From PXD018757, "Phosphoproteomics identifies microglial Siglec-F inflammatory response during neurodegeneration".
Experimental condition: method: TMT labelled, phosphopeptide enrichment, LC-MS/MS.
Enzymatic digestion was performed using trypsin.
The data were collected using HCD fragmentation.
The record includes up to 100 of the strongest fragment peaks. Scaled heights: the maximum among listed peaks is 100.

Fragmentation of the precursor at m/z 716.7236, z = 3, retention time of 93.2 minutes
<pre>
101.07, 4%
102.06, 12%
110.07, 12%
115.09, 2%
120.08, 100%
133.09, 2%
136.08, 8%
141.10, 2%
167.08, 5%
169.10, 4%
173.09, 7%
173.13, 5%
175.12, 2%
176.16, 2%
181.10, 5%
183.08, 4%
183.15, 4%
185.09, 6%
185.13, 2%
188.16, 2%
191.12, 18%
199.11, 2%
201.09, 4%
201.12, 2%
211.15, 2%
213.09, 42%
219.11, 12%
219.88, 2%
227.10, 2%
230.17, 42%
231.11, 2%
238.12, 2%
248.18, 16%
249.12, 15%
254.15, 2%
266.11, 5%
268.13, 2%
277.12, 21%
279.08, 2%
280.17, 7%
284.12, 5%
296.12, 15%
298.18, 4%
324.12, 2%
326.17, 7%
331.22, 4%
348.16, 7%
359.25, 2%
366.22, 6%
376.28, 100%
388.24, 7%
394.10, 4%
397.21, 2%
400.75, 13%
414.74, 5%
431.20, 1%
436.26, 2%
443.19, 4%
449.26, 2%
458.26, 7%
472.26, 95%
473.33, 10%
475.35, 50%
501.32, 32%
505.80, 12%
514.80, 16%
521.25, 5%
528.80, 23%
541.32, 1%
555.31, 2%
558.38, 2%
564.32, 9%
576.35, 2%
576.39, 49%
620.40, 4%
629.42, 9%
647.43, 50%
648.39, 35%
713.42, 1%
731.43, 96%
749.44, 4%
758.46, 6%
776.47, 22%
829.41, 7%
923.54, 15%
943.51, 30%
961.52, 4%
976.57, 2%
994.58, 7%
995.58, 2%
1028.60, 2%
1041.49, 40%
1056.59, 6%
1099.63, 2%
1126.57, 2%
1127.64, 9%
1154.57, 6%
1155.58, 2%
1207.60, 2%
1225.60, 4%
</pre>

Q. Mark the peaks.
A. 102.06: imm(E), 120.08: imm(F), 173.09: int AT, 173.13: int TV-CO, 183.08: int EA-H2O, 185.09: int PD-CO, 185.13: int LA, 191.12: int AF-CO, 201.09: int EA, 201.12: int TV, 213.09: int PD, 219.11: int AF, 230.17: whole tag, 249.12: int FE-CO, 277.12: int FE, 279.08: int T(ph)P, 326.17: int PDL, 331.22: b1+, 348.16: int AFE, 359.25: y1-NH3+, 376.28: y1+, 388.24: b2+, 394.10: int T(ph)PD, 397.21: int PDLA, 473.33: a3+, 475.35: y2+, 501.32: b3+, 558.38: y3-H2O+, 576.39: y3+, 620.40: a4+, 629.42: y4-H2O+, 647.43: y4+, 648.39: b4+, 731.43: b5-H3PO4+, 758.46: y5-H2O+, 776.47: y5+, 829.41: b5+, 923.54: y6+, 943.51: b7-H3PO4+, 976.57: y7-H2O+, 994.58: y7+, 1041.49: b7+, 1056.59: b8-H3PO4+, 1127.64: b9-H3PO4+, 1154.57: b8+, 1207.60: b9-H2O+, 1225.60: b9+

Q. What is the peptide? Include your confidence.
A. (tmt)-TGLFT(ph)PDLAFEATVK(tmt) [0.99]

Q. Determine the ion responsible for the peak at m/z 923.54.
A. The annotation at m/z 923.54 is y6+, which stands for the last 6 residues (FEATVK), charge 1+.

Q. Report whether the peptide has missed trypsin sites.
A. None were missed.

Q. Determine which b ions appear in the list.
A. b1, b2, b3, b4, b5, b7, b8 and b9.

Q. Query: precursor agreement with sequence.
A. The mass error is +7.8 ppm, as the calculated m/z is 716.7180.